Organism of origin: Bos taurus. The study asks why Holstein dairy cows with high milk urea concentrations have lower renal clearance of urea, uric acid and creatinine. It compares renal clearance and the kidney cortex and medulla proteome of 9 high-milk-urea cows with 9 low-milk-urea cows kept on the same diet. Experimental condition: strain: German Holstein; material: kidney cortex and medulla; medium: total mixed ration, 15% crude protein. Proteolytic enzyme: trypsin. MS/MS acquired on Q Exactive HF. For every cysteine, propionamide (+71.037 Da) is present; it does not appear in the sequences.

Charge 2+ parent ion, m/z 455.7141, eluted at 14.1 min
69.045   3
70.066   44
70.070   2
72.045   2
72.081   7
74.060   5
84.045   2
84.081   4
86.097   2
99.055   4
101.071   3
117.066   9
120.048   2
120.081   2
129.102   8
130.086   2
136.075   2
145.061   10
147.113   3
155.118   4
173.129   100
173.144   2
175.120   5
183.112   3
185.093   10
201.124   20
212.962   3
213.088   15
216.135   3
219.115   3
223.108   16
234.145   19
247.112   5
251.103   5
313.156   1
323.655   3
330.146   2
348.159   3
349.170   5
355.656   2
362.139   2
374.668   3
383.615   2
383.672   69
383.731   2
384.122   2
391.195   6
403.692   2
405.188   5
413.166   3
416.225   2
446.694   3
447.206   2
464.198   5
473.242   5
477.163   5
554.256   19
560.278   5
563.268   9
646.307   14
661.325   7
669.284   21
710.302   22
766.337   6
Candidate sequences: {"TVM[Oxidation]VDDSK": 0.99}
PTMs: oxidation on M3 | Formula: C36H63N9O16S | Precursor mass error: +2.5 ppm | Bonds covered: 7 of 7 | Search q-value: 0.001
Assigned peaks: imm(V) (72.081); a1 (74.060); imm(K-17) (84.081); y1-18 (129.102); y1-17 (130.086); y1 (147.113); a2 (173.129); b2-18 (183.112); b2 (201.124); y2-18 (216.135); y2 (234.145); y6-64^2+ (323.655); b3-18 (330.146); b3 (348.159); y3 (349.170); y6^2+ (355.656); internal-M[Oxidation]VD (362.139); y7^2+ (405.188); y4 (464.198); internal-M[Oxidation]VDD (477.163); y5 (563.268); y6-64 (646.307); y6 (710.302)